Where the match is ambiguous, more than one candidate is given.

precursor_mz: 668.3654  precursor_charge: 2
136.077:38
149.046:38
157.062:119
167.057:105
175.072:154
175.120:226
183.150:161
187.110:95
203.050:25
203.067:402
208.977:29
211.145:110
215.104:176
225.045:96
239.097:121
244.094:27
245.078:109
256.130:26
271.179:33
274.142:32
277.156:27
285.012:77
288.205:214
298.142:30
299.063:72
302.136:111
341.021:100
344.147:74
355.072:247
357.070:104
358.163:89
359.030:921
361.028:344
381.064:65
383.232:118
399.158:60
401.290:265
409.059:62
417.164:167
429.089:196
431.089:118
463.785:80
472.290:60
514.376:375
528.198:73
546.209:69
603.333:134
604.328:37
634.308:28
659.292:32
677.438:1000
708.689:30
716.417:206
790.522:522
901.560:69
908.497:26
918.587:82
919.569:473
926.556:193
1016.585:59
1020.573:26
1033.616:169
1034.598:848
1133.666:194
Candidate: SDVDQ[+0.9840]LYLIIR
ID confidence: high, 99%
Other possibilities: n/a
Modified residues: deamidation on Q5 | Mass error: +6.0 ppm | Intensity explained: 57%
Peak identities: y1 (175.120), y2 (288.205), y3 (401.290), y4 (514.376), y5 (677.438), y6 (790.522), y7 (919.569), y8 (1034.598), y9 (1133.666), b2 (203.067), b3 (302.136), b4 (417.164), b5 (546.209), b6 (659.292), y2-NH3 (271.179), y8-H2O (1016.585), b4-H2O (399.158), b5-H2O (528.198), a2 (175.072), a3 (274.142), int DV-CO (187.110), int DV (215.104), int DQ[+0.9840] (245.078), int LY (277.156), int VDQ[+0.9840] (344.147), int DQ[+0.9840]L (358.163), immonium Y (136.077)

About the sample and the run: The sample was taken from Homo sapiens. Proteins were subjected to digestion with trypsin. Fragmentation mode: HCD.